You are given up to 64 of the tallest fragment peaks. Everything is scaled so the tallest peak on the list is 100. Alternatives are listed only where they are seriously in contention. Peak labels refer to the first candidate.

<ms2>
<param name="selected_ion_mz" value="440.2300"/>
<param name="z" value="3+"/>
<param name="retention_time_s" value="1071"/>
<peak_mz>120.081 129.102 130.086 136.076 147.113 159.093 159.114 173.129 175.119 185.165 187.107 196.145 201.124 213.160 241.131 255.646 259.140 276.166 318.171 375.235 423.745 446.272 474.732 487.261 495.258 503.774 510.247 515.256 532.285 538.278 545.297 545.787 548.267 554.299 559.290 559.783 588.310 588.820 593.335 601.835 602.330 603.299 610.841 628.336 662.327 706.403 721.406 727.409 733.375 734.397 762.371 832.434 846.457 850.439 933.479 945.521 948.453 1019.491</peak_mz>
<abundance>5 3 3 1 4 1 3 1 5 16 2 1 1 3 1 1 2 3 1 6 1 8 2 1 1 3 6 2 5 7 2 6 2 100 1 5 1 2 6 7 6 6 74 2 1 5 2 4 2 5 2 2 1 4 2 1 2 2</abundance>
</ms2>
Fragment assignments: 147.113 y(1) +K, 762.371 y(6), 948.453 y(7) +W, 474.732 y(7)^2+, 1019.491 y(8) +A, 510.247 y(8)^2+, 559.783 y(9)^2+ +V, 603.299 y(10)^2+ +S, 201.124 b(2) +LS, 129.102 y(1)-H2O, 130.086 y(1)-NH3, 173.129 a(2), 159.093 Imm-W
Match: LSVAWSRDQEK
Est. probability: 0.90
Not ruled out: none
Modifications: none
Theoretical neutral mass: 1317.6677 Da
Mass error: +0.3 ppm
Matched intensity: 10%
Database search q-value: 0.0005
Source protein: assimilatory sulfite reductase (NADPH) (Amuc_0631, B2UPJ1)
Order not fixed by the main ion series: S6-E10
Another precursor seems to contribute: VLTREQFAVTR (3+, m/z 440.59): 175.119 y(1), 213.160 b(2), 276.166 y(2), 375.235 y(3), 446.272 y(4), 727.409 b(6), 850.439 y(7), 945.521 b(8)

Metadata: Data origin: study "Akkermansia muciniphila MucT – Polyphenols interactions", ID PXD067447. Taxon: Akkermansia muciniphila ATCC BAA-835. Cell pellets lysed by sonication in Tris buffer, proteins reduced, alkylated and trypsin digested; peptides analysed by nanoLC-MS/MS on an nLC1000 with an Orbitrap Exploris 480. The protease here was trypsin. The spectra come from Orbitrap Exploris 480, and fragmentation was by HCD.